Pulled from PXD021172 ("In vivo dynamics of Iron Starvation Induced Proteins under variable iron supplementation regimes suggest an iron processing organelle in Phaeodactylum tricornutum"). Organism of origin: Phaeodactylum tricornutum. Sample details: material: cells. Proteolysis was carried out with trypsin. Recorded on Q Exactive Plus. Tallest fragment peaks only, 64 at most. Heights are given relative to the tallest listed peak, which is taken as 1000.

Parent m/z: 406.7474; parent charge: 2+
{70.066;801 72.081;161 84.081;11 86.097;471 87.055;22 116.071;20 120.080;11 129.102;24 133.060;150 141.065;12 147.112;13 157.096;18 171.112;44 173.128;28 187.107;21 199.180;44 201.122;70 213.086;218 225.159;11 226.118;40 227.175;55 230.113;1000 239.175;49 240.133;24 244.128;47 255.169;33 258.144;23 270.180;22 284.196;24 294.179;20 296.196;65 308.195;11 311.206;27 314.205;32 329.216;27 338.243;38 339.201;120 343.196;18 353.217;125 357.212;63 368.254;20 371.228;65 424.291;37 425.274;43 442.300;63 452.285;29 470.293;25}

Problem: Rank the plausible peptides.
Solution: LGVSLIPN
ID confidence: 0.99

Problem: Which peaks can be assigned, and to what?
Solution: 70.066 Imm-P | 72.081 Imm-V | 86.097 Imm-L/I | 87.055 Imm-N | 129.102 int. GV-CO | 133.060 y1 | 157.096 int. GV | 171.112 b2 | 173.128 int. SL-CO | 187.107 int. VS | 199.180 int. LI-CO | 201.122 int. SL | 213.086 y2-NH3 | 226.118 int. GVS-H2O | 227.175 int. LI | 230.113 y2 | 244.128 int. GVS | 270.180 b3 | 296.196 int. SLI-H2O | 314.205 int. SLI | 329.216 a4 | 339.201 b4-H2O | 343.196 y3 | 357.212 b4 | 442.300 a5 | 452.285 b5-H2O | 470.293 b5

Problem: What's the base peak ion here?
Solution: For m/z 230.113, the assignment is y2: the last 2 residues (PN), charge 1+.

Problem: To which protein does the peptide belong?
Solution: Fucoxanthin-chlorophyll a-c binding protein E, chloroplastic (FCPE, Q41093), residues 190 to 197 (not unique: other genes encoding it, 3).

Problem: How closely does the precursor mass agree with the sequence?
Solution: The theoretical value, m/z 406.7475, yields a relative error of -0.1 ppm.

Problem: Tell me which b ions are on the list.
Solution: b2, b3, b4 and b5.